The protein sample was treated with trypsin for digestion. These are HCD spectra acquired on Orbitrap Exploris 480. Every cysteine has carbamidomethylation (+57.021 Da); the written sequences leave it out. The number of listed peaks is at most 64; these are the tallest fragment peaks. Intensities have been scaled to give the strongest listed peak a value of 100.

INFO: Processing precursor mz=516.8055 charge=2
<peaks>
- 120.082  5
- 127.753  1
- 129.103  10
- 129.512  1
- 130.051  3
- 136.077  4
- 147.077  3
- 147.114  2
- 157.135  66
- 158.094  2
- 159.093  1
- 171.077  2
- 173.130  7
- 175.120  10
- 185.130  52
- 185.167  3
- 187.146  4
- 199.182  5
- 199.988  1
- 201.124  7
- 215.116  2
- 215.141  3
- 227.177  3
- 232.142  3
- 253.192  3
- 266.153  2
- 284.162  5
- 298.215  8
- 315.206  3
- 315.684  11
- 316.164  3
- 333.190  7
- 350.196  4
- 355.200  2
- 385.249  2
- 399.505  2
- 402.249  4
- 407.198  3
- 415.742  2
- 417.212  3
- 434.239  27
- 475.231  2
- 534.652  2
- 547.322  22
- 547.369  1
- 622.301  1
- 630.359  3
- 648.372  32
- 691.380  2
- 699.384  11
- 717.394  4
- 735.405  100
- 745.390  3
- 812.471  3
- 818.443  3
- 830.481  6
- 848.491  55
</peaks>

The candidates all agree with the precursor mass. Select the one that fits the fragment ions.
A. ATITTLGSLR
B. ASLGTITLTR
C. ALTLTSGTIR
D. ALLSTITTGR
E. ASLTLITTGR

Option D. How many b and y ions does each candidate match? 1 for A, 1 for B, 3 for C, 11 for D and 5 for E.

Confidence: high, 99%
Peaks accounted for:
ion	m/z
y1	175.120
y2	232.142
y3	333.190
y4	434.239
y5	547.322
y6	648.372
y7	735.405
y8	848.491
b2	185.130
b3	298.215
b4	385.249
y1-NH3	158.094
y2-NH3	215.116
y3-NH3	316.164
y4-NH3	417.212
y6-H2O	630.359
y6-H2O^2	315.684
y7-H2O	717.394
y8-H2O	830.481
y8-H2O^2	415.742
a2	157.135
int. LS-CO	173.130
int. TI-CO	187.146
int. LL-CO	199.182
int. LS	201.124
int. TI	215.141
int. LL	227.177